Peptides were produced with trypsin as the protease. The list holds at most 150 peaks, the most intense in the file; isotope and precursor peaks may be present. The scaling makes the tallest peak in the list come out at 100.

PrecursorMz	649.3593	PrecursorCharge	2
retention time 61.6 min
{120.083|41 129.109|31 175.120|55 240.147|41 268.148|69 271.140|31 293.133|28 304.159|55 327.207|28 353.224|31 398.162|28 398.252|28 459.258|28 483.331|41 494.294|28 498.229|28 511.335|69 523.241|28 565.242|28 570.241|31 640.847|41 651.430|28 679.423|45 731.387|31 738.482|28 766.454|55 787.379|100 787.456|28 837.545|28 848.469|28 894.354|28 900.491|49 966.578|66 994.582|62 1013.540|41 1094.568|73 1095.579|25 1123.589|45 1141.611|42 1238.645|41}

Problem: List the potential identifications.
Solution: RQILPASVEER - high

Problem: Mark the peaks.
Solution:
175.120 y1
304.159 y2
398.252 b3
511.335 b4
640.847 precursor-17^2
651.430 a6
679.423 b6
766.454 b7
787.379 y7
900.491 y8
994.582 b9
1013.540 y9
1123.589 b10
1141.611 y10

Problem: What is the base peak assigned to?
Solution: Ion y7 is the peak at m/z 787.379: the last 7 residues (PASVEER), charge 1+.

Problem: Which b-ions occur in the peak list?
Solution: b3, b4, b6, b7, b9 and b10.